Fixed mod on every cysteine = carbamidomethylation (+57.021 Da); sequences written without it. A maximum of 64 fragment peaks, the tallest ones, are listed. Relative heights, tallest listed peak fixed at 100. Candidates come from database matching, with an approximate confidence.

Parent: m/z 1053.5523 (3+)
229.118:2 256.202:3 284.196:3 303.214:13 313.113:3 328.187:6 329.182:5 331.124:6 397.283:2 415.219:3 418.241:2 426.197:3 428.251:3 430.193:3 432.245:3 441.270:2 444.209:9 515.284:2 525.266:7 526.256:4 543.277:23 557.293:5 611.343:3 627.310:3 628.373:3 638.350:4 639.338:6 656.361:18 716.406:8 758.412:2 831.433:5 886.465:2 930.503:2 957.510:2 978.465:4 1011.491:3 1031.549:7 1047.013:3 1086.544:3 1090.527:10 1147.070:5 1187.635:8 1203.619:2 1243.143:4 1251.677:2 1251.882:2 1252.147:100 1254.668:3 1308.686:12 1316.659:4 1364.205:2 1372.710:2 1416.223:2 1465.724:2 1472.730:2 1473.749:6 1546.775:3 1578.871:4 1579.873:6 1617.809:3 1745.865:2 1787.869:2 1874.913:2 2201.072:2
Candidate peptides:
  VLDSQIPLLSAFEQAETEGVTVDQAVDKR: 0.99
Formula: C137H224N36O49
Precursor error: +6.6 ppm
Cleavages seen: 21 of 28
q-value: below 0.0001
Observed mass: 3157.635 Da
Residues the ladder does not order: V1-L2, E16-E18, G19-V20, Q24-V26, K28-R29
Annotation:
229.118 → LD internal
303.214 → y2+
313.113 → DSQ-H2O internal
328.187 → b3+
329.182 → SQI internal
331.124 → DSQ internal
415.219 → b4+
418.241 → y3+
430.193 → QAET internal
444.209 → LDSQ internal
515.284 → a5+
525.266 → b5-H2O+
526.256 → b5-NH3+
543.277 → b5+
557.293 → y10-NH3++
638.350 → b6-H2O+
639.338 → b6-NH3+
656.361 → b6+
716.406 → y6+
831.433 → y7+
930.503 → y8+
1011.491 → y18++
1031.549 → y9+
1047.013 → y19++
1090.527 → y20++
1147.070 → y21++
1187.635 → y11+
1203.619 → y22++
1243.143 → y23-H2O++
1252.147 → y23++
1308.686 → y24++
1364.205 → y25-NH3++
1372.710 → y25++
1416.223 → y26++
1473.749 → y27++
1546.775 → y14+
1617.809 → y15+
1745.865 → y16+
1874.913 → y17+

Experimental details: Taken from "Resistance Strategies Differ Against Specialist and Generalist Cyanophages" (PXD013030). Sample conditions: organism: Synechococcus; treatment: cyanophage infection. The protease here was trypsin. Instrument: Q Exactive, HCD.